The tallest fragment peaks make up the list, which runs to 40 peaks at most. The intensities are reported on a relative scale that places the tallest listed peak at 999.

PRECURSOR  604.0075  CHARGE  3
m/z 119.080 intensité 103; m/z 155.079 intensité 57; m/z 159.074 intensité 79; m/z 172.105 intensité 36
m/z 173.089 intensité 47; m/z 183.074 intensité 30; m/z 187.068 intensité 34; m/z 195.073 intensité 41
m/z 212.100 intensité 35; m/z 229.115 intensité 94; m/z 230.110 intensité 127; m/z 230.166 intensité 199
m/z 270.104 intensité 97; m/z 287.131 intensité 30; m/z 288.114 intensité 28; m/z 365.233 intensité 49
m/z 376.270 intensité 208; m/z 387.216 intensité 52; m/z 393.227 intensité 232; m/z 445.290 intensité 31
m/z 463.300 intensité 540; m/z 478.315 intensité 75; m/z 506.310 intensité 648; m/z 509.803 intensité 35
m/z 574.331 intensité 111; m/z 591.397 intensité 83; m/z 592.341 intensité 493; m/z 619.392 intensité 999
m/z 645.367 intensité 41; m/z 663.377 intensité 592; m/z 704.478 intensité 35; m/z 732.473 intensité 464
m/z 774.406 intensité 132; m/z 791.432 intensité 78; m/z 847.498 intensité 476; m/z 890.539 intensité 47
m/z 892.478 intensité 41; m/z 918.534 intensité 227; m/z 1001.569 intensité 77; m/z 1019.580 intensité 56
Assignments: 376.270 [y1], 463.300 [y2], 592.341 [y3], 663.377 [y4], 791.432 [y5], 892.478 [y6], 393.227 [b1], 506.310 [b2], 619.392 [b3], 732.473 [b4], 847.498 [b5], 918.534 [b6], 1019.580 [b7], 445.290 [y2-H2O], 574.331 [y3-H2O], 645.367 [y4-H2O], 774.406 [y5-NH3], 387.216 [y5-H2O^2], 1001.569 [b7-H2O], 365.233 [a1], 478.315 [a2], 591.397 [a3], 704.478 [a4], 890.539 [a6], 155.079 [internal-AT-H2O], 159.074 [internal-N[+0.9840]A-CO], 173.089 [internal-AT], 187.068 [internal-N[+0.9840]A], 212.100 [internal-TQ-H2O], 229.115 [internal-LN[+0.9840]], 230.110 [internal-TQ], 270.104 [internal-N[+0.9840]AT-H2O], 288.114 [internal-N[+0.9840]AT], 230.166 [whole tag]
Best hit: [+229.1629]-YLILN[+0.9840]ATQAESK[+229.1629] (confident, 99%)
Chemical formula: C76[13C]8H138N16[15N]2O25
Monoisotopic mass: 1809.0290 Da
Explained intensity: 96%
Backbone bonds with an ion: 11 of 11
Protein: 14-3-3 protein beta/alpha (Ywhab, Q9CQV8)
Location: 106-117
Species: Mus musculus
Measured neutral mass: 1809.001 Da

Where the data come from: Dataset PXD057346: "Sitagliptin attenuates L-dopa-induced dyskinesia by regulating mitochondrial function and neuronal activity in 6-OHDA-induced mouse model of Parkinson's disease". Taxon: Mus musculus. Conditions of this sample: run type: fraction series; material: striatum; mixed conditions: vehicle + L-dopa and sitagliptin + L-dopa; fraction: fraction 05. Protein digestion was performed with trypsin. Which instrument and fragmentation? Orbitrap Exploris 240 and HCD.